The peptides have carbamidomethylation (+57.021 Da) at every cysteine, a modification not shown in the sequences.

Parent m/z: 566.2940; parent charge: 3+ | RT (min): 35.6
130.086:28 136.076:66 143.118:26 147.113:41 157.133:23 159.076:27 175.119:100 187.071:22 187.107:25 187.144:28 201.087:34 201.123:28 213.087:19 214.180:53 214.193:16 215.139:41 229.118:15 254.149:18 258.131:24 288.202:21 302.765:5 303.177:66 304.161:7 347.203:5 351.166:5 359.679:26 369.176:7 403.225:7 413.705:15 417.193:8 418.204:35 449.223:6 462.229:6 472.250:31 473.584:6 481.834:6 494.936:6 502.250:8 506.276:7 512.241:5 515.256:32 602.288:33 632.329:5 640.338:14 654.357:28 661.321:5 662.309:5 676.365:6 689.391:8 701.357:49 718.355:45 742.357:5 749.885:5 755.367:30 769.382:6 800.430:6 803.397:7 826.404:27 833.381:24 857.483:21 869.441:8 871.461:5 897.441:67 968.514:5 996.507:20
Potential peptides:
1. TRVDPAN(+0.98)AAVVSPDAGR (prob. 0.98)
Modified residues: deamidation on N7
Molecular formula: C70H117N23O26
Calculated monoisotopic mass: 1695.8540 Da
Error: +3.6 ppm
Share of listed intensity explained: 48%
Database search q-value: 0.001
Measured neutral mass: 1695.860 Da
Order taken from the database: T1-D4, P5-A6, A15-G16
Explained peaks:
- y1, 175.12
- y3, 303.18
- y4, 418.20
- y5, 515.26
- y5++, 258.13
- y6, 602.29
- y7, 701.36
- y8, 800.43
- y9, 871.46
- b4, 472.25
- b6, 640.34
- b7, 755.37
- b8, 826.40
- b8++, 413.71
- b9, 897.44
- b9++, 449.22
- b10, 996.51
- y14-NH3++, 662.31
- a9, 869.44
- a10, 968.51
- int(AN(+0.98)-CO), 159.08
- int(AN(+0.98)), 187.07
- int(VS), 187.11
- int(DP), 213.09

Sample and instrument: Experimental condition: organism: Homo sapiens (ancient); material: dental calculus; extract: demineralized, SP3 protein extraction. The protease used was trypsin. The spectra were recorded on Q Exactive.